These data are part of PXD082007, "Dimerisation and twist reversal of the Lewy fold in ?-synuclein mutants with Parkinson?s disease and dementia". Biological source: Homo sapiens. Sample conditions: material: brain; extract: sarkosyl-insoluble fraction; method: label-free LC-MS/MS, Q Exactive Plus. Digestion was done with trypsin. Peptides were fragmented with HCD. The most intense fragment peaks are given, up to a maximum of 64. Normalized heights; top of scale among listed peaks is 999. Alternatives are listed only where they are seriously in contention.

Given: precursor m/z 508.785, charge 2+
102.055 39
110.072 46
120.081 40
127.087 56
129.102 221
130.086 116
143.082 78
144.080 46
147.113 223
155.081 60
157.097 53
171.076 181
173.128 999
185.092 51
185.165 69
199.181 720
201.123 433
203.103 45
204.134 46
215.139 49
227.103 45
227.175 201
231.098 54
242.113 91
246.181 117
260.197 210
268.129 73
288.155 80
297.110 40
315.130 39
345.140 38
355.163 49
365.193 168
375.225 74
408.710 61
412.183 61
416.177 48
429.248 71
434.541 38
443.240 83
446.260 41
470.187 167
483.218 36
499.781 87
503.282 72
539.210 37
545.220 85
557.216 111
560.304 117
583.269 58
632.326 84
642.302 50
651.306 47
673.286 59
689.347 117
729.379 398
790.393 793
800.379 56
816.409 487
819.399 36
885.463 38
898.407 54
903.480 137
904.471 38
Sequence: LLTENAEVK [very strong, 99%]
Molecular formula: C44H77N11O16
Calculated mass: 1015.5550 Da
Explained intensity: 39%
Bond coverage: 8 of 8
Matched peaks:
102.055 39 Imm-E
110.072 46 unknown
120.081 40 unknown
127.087 56 unknown
129.102 221 y1-18
130.086 116 y1-17
143.082 78 unknown
144.080 46 unknown
147.113 223 y1
155.081 60 unknown
157.097 53 unknown
171.076 181 unknown
173.128 999 unknown
185.092 51 unknown
185.165 69 unknown
199.181 720 a2
201.123 433 unknown
203.103 45 unknown
204.134 46 unknown
215.139 49 unknown
227.103 45 unknown
227.175 201 b2
231.098 54 unknown
242.113 91 unknown
246.181 117 y2
260.197 210 unknown
268.129 73 unknown
288.155 80 unknown
297.110 40 unknown
315.130 39 ENA internal
345.140 38 TEN internal
355.163 49 unknown
365.193 168 unknown
375.225 74 y3
408.710 61 unknown
412.183 61 unknown
416.177 48 TENA internal
429.248 71 unknown
434.541 38 unknown
443.240 83 y8-18^2
446.260 41 y4
470.187 167 unknown
483.218 36 unknown
499.781 87 precursor-18^2
503.282 72 unknown
539.210 37 unknown
545.220 85 unknown
557.216 111 unknown
560.304 117 y5
583.269 58 unknown
632.326 84 unknown
642.302 50 unknown
651.306 47 unknown
673.286 59 unknown
689.347 117 y6
729.379 398 unknown
790.393 793 y7
800.379 56 unknown
816.409 487 unknown
819.399 36 unknown
885.463 38 y8-18
898.407 54 unknown
903.480 137 y8
904.471 38 unknown